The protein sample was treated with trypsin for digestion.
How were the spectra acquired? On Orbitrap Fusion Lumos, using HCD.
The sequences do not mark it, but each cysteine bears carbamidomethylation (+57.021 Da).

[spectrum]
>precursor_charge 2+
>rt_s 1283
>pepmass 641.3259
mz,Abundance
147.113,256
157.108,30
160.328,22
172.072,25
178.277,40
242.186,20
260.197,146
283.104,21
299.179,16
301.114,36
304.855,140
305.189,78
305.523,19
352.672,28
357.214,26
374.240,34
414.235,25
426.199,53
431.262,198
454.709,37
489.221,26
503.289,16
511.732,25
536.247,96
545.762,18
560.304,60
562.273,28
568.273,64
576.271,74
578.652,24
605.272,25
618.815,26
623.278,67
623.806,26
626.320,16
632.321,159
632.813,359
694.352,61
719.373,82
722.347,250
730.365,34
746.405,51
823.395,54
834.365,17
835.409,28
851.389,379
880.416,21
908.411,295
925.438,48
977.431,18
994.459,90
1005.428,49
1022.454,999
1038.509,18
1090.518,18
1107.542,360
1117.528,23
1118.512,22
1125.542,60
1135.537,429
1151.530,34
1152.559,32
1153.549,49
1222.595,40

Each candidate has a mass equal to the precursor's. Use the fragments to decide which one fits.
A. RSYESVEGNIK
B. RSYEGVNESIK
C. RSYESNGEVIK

A fits best. Matching the b and y ions to the spectrum gives 19 for A, 10 for B and 11 for C.

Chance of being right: 99%
Fragment ions: b9 1022.45, b10 1135.54, b7 851.39, y10-H2O 1107.54, parent-NH3++ 632.81, b8 908.41, y1 147.11, b6 722.35, y4 431.26, parent-H2O++ 632.32, y2 260.20, b4 536.25, a9 994.46, b5 623.28, b10++ 568.27, a6 694.35, y10 1125.54, y5 560.30, a7 823.40, b7++ 426.20, y7 746.41, b9-NH3 1005.43, b8++ 454.71, internal-EGN 301.11, y3 374.24, b6-H2O++ 352.67, y3-NH3 357.21, internal-GN 172.07, y4-NH3 414.24, b9++ 511.73, b5-H2O 605.27, b10-H2O 1117.53, b10-NH3 1118.51, internal-EGN-H2O 283.10, a8 880.42, y2-H2O 242.19, y9 1038.51, b7-NH3 834.37